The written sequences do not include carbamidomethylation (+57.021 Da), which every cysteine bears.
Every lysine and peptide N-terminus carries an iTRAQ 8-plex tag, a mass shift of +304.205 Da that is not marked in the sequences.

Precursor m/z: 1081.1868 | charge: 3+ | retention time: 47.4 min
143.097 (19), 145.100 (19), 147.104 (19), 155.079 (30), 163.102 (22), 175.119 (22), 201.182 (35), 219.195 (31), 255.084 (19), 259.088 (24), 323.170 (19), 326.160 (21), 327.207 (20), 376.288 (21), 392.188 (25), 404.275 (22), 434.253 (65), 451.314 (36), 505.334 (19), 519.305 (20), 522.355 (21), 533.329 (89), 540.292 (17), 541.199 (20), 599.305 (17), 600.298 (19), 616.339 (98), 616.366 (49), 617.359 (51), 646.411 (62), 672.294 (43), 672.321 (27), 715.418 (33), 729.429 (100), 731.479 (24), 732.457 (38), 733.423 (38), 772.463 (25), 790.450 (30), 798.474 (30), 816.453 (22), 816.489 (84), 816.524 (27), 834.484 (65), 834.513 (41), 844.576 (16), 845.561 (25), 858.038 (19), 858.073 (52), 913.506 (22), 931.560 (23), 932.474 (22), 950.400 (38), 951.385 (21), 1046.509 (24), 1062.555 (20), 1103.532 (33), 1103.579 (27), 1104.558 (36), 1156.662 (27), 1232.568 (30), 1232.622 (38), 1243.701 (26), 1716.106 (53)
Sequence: EVISTPPGASFDYDLLEGDSDIPGTVSR
Probability correct: 90%
Modifications: only the fixed ones | Calculated mass: 3240.5981 Da | Mass error: -18.3 ppm | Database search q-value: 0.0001 | Observed mass: 3240.539 Da
Labelled peaks: y_1 at 175.119; y_6 at 616.339; y_7 at 729.429; y_10 at 1046.509; y_11 at 1103.532; y_12 at 1232.568; b_1 at 434.253; b_2 at 533.329; b_3 at 646.411; b_5 at 834.484; b_9 at 1156.662; b_10 at 1243.701; y_6-NH3 at 599.305; b_4-H2O at 715.418; b_5-H2O at 816.489; a_2 at 505.334; PPGA internal at 323.170

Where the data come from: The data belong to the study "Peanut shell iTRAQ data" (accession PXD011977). organism=Arachis hypogaea. Sample details: run type: fraction series; material: shell; extract: high-pH reversed-phase peptide fraction; itraq channels: mixed treatment conditions. The proteins had been digested by trypsin. The data come from TripleTOF 5600.